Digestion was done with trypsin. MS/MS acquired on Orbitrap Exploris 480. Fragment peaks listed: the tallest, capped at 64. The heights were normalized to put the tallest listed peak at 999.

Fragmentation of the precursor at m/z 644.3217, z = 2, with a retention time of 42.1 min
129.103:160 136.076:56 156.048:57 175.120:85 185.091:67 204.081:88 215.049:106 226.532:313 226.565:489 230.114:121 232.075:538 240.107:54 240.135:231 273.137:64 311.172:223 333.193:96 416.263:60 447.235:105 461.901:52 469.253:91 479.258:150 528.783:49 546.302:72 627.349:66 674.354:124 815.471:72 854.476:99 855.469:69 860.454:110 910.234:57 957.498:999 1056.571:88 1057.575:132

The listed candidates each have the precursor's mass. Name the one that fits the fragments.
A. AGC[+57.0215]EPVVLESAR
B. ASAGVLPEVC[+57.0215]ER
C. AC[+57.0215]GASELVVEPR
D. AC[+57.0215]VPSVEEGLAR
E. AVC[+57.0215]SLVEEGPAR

The answer is D, AC[+57.0215]VPSVEEGLAR. Matched b and y ions: 2 for A, 2 for B, 4 for C, 9 for D and 3 for E.

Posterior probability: 99%
Peak identities:
175.12 → y1
185.09 → internal PS
204.08 → a2
232.08 → b2
416.26 → y4
479.26 → y9++
528.78 → y10++
674.35 → y6
860.45 → y8
957.50 → y9
1056.57 → y10